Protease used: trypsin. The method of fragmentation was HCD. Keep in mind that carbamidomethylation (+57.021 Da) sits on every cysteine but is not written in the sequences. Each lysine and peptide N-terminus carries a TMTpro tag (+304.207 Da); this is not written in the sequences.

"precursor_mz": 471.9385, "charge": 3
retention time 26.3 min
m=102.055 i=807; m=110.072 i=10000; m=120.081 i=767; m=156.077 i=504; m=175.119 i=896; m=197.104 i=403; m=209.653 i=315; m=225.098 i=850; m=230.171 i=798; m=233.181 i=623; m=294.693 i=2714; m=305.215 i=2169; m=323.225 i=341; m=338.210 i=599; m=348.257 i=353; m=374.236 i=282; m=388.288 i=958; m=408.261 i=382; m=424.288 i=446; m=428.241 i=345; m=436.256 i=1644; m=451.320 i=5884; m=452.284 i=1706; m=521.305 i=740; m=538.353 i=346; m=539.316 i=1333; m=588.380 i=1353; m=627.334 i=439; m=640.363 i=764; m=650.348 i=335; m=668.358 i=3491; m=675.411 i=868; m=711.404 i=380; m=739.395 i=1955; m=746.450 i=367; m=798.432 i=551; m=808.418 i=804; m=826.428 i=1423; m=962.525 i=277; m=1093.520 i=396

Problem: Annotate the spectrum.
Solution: 451.320 (y1 +K), 588.380 (y2 +H), 294.693 (y2^2), 675.411 (y3 +S), 338.210 (y3^2), 746.450 (y4 +A), 962.525 (y6 +SE), 452.284 (b1 +F), 539.316 (b2 +S), 668.358 (b3 +E), 739.395 (b4 +A), 826.428 (b5 +S), 521.305 (b2-H2O), 650.348 (b3-H2O), 808.418 (b5-H2O), 424.288 (a1), 640.363 (a3), 711.404 (a4), 798.432 (a5), 197.104 (int. SH-CO), 225.098 (int. SH), 102.055 (imm E), 110.072 (imm H), 120.081 (imm F), 305.215 (tag ion)

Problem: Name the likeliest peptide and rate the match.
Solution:
  FSEASHK [secure]

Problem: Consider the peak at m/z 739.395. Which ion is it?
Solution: The peak at m/z 739.395 is assigned to b4, which represents the first 4 residues (FSEA), charge 1+.